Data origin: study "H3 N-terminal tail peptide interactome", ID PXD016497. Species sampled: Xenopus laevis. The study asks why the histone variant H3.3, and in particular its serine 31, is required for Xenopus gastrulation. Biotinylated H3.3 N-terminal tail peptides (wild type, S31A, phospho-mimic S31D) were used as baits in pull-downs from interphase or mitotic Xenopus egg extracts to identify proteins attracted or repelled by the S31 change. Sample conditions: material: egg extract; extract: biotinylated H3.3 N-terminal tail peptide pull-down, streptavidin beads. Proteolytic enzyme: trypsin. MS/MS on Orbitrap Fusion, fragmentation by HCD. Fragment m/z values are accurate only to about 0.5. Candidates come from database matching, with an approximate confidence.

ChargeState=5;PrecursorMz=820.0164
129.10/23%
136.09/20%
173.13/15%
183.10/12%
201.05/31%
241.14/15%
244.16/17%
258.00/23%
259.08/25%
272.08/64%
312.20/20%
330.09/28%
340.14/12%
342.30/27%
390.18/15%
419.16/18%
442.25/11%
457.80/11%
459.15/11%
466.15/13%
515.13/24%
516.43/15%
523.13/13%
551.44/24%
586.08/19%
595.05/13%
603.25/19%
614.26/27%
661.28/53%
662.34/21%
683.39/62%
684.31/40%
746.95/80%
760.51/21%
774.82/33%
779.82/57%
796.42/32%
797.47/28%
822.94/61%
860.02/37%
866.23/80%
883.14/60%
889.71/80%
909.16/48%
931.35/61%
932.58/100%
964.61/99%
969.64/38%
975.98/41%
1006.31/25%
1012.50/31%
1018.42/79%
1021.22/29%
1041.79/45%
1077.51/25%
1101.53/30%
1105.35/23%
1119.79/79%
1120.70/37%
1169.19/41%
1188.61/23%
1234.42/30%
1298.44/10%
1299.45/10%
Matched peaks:
932.58 y25^3+
964.61 b26^3+
889.71 y24^3+
866.23 y23^3+
746.95 y20^3+
1119.79 y20^2+
1018.42 y28^3+
822.94 y22^3+
931.35 b8
779.82 y21^3+
661.28 y6
1041.79 y18^2+
1169.19 y21^2+
1101.53 b10
614.26 b5
1077.51 y10
515.13 b4
551.44 b10^2+
1188.61 y11-NH3 or b22-H2O^2+
258.00 b4^2+
760.51 y7
662.34 y6 13C
603.25 y11^2+
390.18 y3
466.15 b8^2+
523.13 b9^2+
1298.44 y23^2+
Candidate: TFEHVTSEIGAEEAEEVGVEHLLRDIKDTTVGTLSQR [99%]
Modified residues: none
Bond coverage: 17 of 36
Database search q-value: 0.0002
Residues the ladder does not order: T1-H4, T6-E8, A11-E12, G18-V19, E20-I26, D28-T30, G32-L34, S35-R37